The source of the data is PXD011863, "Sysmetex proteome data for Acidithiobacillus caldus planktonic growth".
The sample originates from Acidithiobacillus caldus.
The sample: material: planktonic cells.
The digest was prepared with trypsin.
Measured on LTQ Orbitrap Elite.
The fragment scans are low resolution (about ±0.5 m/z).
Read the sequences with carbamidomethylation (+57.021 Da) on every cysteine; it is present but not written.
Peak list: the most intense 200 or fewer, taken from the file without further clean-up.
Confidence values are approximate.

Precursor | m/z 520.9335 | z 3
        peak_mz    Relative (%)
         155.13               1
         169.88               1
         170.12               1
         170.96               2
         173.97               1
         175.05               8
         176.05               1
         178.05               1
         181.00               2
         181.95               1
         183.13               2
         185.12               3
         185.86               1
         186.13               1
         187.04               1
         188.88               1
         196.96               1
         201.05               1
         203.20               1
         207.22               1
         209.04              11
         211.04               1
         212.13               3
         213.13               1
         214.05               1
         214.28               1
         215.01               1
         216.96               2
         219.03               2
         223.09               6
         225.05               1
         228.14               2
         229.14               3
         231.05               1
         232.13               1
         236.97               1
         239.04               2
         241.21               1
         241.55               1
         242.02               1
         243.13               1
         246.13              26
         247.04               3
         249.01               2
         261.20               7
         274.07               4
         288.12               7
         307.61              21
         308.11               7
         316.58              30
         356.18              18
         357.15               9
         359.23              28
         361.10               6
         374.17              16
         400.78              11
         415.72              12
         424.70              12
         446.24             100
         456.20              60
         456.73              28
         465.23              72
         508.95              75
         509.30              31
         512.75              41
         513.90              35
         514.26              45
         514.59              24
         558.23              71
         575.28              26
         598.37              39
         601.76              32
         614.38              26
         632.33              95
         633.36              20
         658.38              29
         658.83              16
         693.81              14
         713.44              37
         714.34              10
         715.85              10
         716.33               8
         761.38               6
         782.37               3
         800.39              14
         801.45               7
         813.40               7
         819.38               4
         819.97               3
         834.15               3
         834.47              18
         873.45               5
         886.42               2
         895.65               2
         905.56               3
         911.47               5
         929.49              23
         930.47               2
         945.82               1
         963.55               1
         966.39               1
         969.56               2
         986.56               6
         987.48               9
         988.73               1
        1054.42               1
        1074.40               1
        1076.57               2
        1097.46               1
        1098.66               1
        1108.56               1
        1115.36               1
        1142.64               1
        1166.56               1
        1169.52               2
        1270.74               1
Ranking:
  KVQELDSEGESLAR (99%)
Elemental formula: C64H109N19O26
Precursor error: -0.3 ppm
Intensity explained: 62%
Bonds covered: 10 of 13
Order taken from the database: K1-Q3, E4-L5
Explained peaks:
| m/z | ion |
|---|---|
| 175.05 | y(1) +R |
| 246.13 | y(2) +A |
| 359.23 | y(3) +L |
| 446.24 | y(4) +S |
| 575.28 | y(5) +E |
| 288.12 | y(5)(2+) |
| 632.33 | y(6) +G |
| 316.58 | y(6)(2+) |
| 761.38 | y(7) +E |
| 424.70 | y(8)(2+) +S |
| 356.18 | b(3) +KVQ |
| 598.37 | b(5) +EL |
| 713.44 | b(6) +D |
| 800.39 | b(7) +S |
| 400.78 | b(7)(2+) |
| 929.49 | b(8) +E |
| 465.23 | b(8)(2+) |
| 986.56 | b(9) +G |
| 558.23 | b(10)(2+) +E |
| 601.76 | b(11)(2+) +S |
| 693.81 | b(13)(2+) +LA |
| 229.14 | y(2)-NH3 |
| 614.38 | y(6)-H2O |
| 415.72 | y(8)-H2O(2+) |
| 782.37 | b(7)-H2O |
| 911.47 | b(8)-H2O |
| 456.20 | b(8)-H2O(2+) |
| 658.38 | b(12)(2+) or y(12)-H2O(2+) |
| 633.36 | y(6)+i |
| 714.34 | b(6)+i |
| 801.45 | b(7)+i |
| 930.47 | b(8)+i |